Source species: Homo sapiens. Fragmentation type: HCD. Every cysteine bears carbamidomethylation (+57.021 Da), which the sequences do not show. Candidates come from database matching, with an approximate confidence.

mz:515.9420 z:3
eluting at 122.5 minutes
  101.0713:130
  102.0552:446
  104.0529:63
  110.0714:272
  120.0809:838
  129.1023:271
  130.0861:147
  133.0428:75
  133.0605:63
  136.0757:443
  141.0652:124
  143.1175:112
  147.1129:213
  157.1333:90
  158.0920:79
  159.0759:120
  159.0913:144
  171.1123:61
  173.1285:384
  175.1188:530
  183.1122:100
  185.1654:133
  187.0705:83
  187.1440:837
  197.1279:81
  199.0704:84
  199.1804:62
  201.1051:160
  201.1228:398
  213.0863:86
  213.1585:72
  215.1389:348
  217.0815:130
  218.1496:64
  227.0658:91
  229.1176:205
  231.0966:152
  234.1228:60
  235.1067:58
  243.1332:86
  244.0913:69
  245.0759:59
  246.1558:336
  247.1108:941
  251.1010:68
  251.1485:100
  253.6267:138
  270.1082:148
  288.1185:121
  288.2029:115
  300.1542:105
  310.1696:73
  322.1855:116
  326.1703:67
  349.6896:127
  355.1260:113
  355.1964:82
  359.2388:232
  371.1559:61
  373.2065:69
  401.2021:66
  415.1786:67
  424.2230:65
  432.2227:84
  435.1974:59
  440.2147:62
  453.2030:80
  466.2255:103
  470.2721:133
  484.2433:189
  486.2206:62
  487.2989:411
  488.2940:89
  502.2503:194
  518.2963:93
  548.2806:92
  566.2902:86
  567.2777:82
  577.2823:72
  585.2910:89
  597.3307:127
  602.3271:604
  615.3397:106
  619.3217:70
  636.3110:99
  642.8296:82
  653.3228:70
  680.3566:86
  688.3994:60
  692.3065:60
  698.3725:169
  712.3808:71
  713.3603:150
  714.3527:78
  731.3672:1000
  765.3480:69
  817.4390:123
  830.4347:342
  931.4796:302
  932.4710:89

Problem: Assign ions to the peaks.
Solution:
- imm. Q, 101.0713
- imm. E, 102.0552
- y1-NH3, 158.0920
- y1, 175.1188
- a2, 187.1440
- b2-H2O, 197.1279
- b2, 215.1389
- y2, 246.1558
- int. GTE-H2O, 270.1082
- int. GTE, 288.1185
- b4-H2O, 355.1964
- y3, 359.2388
- b4, 373.2065
- int. LGTE, 401.2021
- y4-NH3, 470.2721
- b5-H2O, 484.2433
- int. EDQL, 486.2206
- y4, 487.2989
- b5, 502.2503
- y5, 602.3271
- b6, 615.3397
- b7-H2O, 698.3725
- y6-H2O, 713.3603
- y6, 731.3672
- y7, 830.4347
- y8, 931.4796

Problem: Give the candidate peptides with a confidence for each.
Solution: TLGTEITVEDQLAR [confident]

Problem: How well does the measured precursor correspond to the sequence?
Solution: The computed m/z is 515.9421; the error is therefore -0.3 ppm.

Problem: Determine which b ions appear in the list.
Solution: b2, b4, b5 and b6.

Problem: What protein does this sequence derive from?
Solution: Non-selective voltage-gated ion channel VDAC1 (VDAC1, P21796), residues 80 to 93.